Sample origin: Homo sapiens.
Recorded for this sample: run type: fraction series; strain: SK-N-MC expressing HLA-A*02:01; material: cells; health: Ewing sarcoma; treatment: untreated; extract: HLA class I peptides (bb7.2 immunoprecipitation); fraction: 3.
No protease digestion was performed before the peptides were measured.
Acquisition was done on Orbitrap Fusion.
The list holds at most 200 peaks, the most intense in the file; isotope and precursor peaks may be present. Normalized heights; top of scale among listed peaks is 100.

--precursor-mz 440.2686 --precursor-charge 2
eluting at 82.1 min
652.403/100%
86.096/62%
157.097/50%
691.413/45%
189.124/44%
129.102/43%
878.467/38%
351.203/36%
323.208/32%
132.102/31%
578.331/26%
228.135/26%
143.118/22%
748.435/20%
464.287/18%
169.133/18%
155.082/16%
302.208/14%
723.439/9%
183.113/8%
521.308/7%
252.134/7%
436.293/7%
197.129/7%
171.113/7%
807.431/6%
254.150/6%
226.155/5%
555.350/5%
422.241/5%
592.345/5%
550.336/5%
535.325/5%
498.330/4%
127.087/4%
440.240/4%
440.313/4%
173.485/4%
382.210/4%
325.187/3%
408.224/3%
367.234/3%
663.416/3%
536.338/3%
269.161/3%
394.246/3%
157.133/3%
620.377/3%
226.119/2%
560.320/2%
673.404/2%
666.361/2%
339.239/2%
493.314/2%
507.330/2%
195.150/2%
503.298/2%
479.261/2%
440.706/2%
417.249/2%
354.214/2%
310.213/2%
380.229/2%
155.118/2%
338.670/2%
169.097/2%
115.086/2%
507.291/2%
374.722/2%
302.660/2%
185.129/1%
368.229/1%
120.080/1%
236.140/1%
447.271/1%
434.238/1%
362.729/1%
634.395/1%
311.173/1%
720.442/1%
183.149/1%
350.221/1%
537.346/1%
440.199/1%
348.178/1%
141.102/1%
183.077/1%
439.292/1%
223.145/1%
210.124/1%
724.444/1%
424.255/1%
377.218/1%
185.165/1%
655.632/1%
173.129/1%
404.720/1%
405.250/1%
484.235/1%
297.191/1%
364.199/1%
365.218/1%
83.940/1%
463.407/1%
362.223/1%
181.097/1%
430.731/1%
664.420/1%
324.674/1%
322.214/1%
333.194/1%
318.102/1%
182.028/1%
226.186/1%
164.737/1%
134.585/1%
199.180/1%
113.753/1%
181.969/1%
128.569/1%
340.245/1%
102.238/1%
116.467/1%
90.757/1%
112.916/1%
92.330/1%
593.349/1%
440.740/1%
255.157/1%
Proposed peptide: GVAPGPVIGL
Reliability: 99%
Next best: none found
Calculated monoisotopic mass: 878.5226 Da
Error: +0.1 ppm
Protein match: SR-related and CTD-associated factor 4 (SCAF4, O95104)
Location: 833-842
Species: Homo sapiens
Neutral mass: 878.523 Da
Order taken from the database: G1-V2
Annotated peaks: 86.096 immonium L/I | 127.087 internal PG-CO | 129.102 a2 | 132.102 y1 | 141.102 internal AP-CO | 155.082 internal PG | 157.097 b2 | 169.097 internal AP | 169.133 internal PV-CO | 171.113 y2-H2O | 189.124 y2 | 197.129 internal PV | 210.124 b3-H2O | 226.119 internal APG | 228.135 b3 | 252.134 internal PGP | 254.150 internal GPV | 297.191 a4 | 302.208 y3 | 310.213 internal PVI | 325.187 b4 | 351.203 internal PGPV | 354.214 a5 | 364.199 b5-H2O | 367.234 internal GPVI | 382.210 b5 | 464.287 internal PGPVI | 479.261 b6 | 498.330 y5 | 521.308 internal PGPVIG | 550.336 a7 | 555.350 y6 | 560.320 b7-H2O | 578.331 b7 | 652.403 y7 | 663.416 a8 | 664.420 a8 isotope | 673.404 b8-H2O | 691.413 b8 | 720.442 a9 | 723.439 y8 | 724.444 y8 isotope | 748.435 b9